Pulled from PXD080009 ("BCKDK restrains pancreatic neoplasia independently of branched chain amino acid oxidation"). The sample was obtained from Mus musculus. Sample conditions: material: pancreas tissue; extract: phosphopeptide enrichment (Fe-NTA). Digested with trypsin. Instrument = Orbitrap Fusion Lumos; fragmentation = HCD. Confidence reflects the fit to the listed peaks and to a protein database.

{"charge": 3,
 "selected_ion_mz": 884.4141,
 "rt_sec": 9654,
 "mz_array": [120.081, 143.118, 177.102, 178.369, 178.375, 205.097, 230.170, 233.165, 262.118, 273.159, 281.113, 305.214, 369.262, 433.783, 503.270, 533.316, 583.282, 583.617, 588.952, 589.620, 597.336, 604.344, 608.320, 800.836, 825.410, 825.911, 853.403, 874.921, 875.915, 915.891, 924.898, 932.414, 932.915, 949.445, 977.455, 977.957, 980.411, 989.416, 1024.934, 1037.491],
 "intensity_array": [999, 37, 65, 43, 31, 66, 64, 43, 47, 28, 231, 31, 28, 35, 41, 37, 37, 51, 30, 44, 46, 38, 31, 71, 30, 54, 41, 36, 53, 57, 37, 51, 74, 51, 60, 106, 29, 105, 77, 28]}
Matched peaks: {"120.081": "F immonium", "305.214": "tag ion", "608.320": "b3", "800.836": "b12(2+)", "825.410": "a6", "853.403": "b6", "915.891": "b14-H2O(2+)", "924.898": "b14(2+)", "980.411": "b15-H2O(2+)", "989.416": "b15(2+)", "1024.934": "b16(2+)"}
ID: (tmtpro)-TSDMGGYATC(cam)HDFTEAVITALS (prob. 90%)
Modifications: a TMTpro tag on the N-terminus and carbamidomethylation on C10
Theoretical neutral mass: 2650.2216 Da
Error: -0.4 ppm
Bond coverage: 6 of 21
Protein's organism: Mus musculus
Measured neutral mass: 2650.220 Da